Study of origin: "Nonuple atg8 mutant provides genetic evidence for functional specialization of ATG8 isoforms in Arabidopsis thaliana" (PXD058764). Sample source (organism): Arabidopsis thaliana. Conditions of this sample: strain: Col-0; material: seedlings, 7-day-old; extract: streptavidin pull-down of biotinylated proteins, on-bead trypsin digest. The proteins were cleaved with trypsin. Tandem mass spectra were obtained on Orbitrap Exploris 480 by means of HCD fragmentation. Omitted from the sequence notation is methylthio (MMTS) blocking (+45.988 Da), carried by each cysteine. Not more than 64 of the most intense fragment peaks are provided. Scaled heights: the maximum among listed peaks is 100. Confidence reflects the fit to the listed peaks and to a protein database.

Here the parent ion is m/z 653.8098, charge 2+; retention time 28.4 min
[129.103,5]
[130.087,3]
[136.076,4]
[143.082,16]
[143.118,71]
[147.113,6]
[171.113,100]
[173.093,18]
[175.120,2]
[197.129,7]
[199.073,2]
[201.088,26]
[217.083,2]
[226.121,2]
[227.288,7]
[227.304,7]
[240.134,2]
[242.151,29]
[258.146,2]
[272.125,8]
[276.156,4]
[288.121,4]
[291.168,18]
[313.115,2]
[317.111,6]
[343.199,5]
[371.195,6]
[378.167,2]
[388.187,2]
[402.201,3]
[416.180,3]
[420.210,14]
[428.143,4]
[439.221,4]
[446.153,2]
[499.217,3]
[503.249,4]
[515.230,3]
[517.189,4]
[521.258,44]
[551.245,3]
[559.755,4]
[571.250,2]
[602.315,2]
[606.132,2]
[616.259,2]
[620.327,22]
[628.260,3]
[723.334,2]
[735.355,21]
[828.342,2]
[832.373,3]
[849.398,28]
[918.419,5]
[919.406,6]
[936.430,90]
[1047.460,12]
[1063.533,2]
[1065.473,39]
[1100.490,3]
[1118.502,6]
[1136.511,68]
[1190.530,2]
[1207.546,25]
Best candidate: VAAESNDVTEGSK (very strong)
Modifications: none; Error: +0.2 ppm; Share of listed intensity explained: 90%; Bonds covered: 11 of 12; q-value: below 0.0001; Observed mass: 1305.605 Da; Order taken from the database: G11-S12
What each peak is:
[129.103,5] y1-H2O
[130.087,3] y1-NH3
[136.076,4] none
[143.082,16] int(AA)
[143.118,71] a2
[147.113,6] y1
[171.113,100] b2
[173.093,18] int(AE-CO)
[175.120,2] none
[197.129,7] none
[199.073,2] int(ES-H2O)
[201.088,26] int(AE)
[217.083,2] int(ES)
[226.121,2] none
[227.288,7] none
[227.304,7] none
[240.134,2] none
[242.151,29] b3
[258.146,2] none
[272.125,8] int(AAE)
[276.156,4] none
[288.121,4] int(AES)
[291.168,18] y3
[313.115,2] none
[317.111,6] int(SND)
[343.199,5] a4
[371.195,6] b4
[378.167,2] none
[388.187,2] none
[402.201,3] y4-H2O
[416.180,3] int(SNDV)
[420.210,14] y4
[428.143,4] none
[439.221,4] none
[446.153,2] int(ESND)
[499.217,3] none
[503.249,4] y5-H2O
[515.230,3] none
[517.189,4] none
[521.258,44] y5
[551.245,3] none
[559.755,4] y11-H2O^2+
[571.250,2] none
[602.315,2] y6-H2O
[606.132,2] none
[616.259,2] none
[620.327,22] y6
[628.260,3] none
[723.334,2] none
[735.355,21] y7
[828.342,2] none
[832.373,3] y8-NH3
[849.398,28] y8
[918.419,5] y9-H2O
[919.406,6] y9-NH3
[936.430,90] y9
[1047.460,12] y10-H2O
[1063.533,2] none
[1065.473,39] y10
[1100.490,3] none
[1118.502,6] y11-H2O
[1136.511,68] y11
[1190.530,2] y12-NH3
[1207.546,25] y12